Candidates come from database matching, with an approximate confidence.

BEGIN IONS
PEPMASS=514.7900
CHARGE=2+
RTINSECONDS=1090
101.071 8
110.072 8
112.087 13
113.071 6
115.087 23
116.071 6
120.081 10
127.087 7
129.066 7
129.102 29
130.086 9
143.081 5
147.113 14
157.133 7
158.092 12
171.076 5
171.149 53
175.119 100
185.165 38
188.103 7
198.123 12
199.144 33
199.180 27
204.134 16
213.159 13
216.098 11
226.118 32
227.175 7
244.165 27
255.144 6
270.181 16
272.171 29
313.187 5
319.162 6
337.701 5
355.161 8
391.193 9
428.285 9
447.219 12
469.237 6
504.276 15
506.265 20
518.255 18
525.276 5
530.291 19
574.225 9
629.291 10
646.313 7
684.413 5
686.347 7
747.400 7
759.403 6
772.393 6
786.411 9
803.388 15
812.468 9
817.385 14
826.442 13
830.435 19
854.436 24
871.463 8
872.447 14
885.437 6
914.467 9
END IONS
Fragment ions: 147.11 = y1 +K, 204.13 = y2 +G, 319.16 = y3 +D, 447.22 = y5 +GA, 518.26 = y6 +A, 646.31 = y7 +Q, 759.40 = y8 +L, 830.44 = y9 +A, 199.14 = b2 +VV, 270.18 = b3 +A, 129.10 = y1-H2O, 130.09 = y1-NH3, 629.29 = y7-NH3, 171.15 = a2, 313.19 = ALQ internal, 101.07 = Imm-Q
Plausible peptides: {"VVALQAGADGK": 0.99}
Mods: none
Formula: C44H77N13O15
Monoisotopic mass: 1027.5662 Da
Share of listed intensity explained: 28%
Bond coverage: 8 of 10
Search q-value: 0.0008
Protein match: SKI-interacting protein SKIP SNW domain-containing protein (PCOR1329_LOCUS46796, A0ABN9UEK4)
Protein positions: 96-106
Precursor neutral mass: 1027.565 Da

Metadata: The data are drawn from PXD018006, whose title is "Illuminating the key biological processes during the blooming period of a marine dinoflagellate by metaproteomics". Sample organism: Prorocentrum donghaiense. Conditions of this sample: material: cells (field phytoplankton); setting: coastal sea, dinoflagellate bloom area; extract: tryptic peptides, high-pH reversed-phase fraction. Protein digestion was performed with trypsin. MS2 spectra: HCD, acquired on Q Exactive HF.